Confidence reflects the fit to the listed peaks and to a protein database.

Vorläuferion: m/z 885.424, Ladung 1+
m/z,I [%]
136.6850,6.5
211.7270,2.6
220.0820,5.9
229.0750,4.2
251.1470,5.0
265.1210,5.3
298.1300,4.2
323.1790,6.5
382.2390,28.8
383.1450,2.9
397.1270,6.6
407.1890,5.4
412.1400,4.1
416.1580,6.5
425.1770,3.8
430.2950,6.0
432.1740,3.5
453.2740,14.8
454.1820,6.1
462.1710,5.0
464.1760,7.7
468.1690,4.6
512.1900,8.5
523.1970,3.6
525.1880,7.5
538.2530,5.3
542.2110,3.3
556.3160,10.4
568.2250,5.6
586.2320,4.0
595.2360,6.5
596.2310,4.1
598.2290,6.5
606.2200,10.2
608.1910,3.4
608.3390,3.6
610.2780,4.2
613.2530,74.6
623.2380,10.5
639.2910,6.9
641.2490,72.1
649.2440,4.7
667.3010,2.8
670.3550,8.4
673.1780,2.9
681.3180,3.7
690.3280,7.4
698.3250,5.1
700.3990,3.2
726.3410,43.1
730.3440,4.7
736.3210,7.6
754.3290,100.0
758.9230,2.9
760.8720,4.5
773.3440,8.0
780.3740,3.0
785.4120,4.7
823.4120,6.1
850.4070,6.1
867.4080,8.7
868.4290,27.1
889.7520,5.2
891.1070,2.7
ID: SESEAHLL, 0.95
Calculated mass: 884.4240 Da
Cleavages seen: 4 of 7
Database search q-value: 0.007
Residues whose order the peaks leave open: S1-E4
What each peak is: int. HL 251.1470, y3 382.2390, int. SEAH 425.1770, y4 453.2740, a6 613.2530, b6-H2O 623.2380, b6 641.2490, a7 726.3410, b7-H2O 736.3210, b7 754.3290, y7-H2O 780.3740, prec-H2O 867.4080, prec-NH3 868.4290

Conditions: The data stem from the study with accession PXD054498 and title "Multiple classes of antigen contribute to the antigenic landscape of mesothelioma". The sample was sourced from Homo sapiens. Proteolytic digestion was not part of the sample preparation. Acquired on Bruker Daltonics timsTOF series.